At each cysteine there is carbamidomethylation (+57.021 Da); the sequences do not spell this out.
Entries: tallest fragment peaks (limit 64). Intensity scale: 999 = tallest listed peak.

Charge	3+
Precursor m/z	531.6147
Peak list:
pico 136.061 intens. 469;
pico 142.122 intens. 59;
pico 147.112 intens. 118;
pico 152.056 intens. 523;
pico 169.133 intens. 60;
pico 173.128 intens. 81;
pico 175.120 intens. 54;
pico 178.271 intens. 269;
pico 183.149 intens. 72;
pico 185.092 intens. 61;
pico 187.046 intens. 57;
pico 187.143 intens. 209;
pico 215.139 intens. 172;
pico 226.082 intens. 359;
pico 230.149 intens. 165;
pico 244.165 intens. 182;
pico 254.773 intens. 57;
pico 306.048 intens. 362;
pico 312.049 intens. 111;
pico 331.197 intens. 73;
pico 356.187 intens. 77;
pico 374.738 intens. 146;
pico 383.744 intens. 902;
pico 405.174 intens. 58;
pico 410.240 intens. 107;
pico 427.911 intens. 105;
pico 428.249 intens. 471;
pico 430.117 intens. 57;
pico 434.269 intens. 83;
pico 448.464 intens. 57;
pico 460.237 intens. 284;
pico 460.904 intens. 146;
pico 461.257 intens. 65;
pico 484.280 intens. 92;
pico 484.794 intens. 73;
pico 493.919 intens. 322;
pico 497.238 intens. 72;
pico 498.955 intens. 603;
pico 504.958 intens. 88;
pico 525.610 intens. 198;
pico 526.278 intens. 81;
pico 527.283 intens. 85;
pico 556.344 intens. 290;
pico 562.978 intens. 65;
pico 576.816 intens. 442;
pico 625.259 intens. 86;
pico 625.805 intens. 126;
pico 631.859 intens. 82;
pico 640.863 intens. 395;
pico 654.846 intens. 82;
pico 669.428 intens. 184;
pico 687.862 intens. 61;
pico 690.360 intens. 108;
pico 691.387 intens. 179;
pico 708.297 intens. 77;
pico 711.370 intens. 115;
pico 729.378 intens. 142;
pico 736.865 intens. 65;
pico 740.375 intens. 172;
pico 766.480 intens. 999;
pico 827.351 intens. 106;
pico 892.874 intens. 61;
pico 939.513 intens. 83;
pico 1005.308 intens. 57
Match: LTKS(ph)DTTPIKPSPK (confidence 0.98)
Modified residues: phosphorylation on S4
Molecular formula: C67H118N17O25P
Calculated mass: 1591.8222 Da
Observed mass: 1591.822 Da
Residues whose order the peaks leave open: S4-D5
Assignments:
147.112 → y1
185.092 → int PS
187.143 → a2
215.139 → b2
230.149 → int TK
244.165 → y2
331.197 → y3
374.738 → y7-H2O++
383.744 → y7++
405.174 → b7-H2O++
410.240 → y4-H2O
428.249 → y4
434.269 → y8++
460.237 → y12+++
484.794 → y9++
493.919 → y13+++
498.955 → parent-H3PO4+++
525.610 → parent-H2O+++
527.283 → b5-H3PO4
556.344 → y5
576.816 → y11-H3PO4++
625.259 → b5
625.805 → y11++
640.863 → y12-H3PO4++
669.428 → y6
691.387 → y13-H3PO4++
708.297 → b6-H2O
729.378 → b7-H3PO4
740.375 → y13++
766.480 → y7
827.351 → b7
939.513 → b9-H3PO4

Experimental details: Organisms in this study: Saccharomyces cerevisiae and Homo sapiens. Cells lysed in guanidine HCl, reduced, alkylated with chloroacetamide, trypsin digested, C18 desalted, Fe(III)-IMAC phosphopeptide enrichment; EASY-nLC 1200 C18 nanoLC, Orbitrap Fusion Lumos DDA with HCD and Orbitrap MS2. Conditions of this sample: extract: phosphopeptides (Fe(III)-IMAC enrichment). Spectra from Orbitrap Fusion Lumos.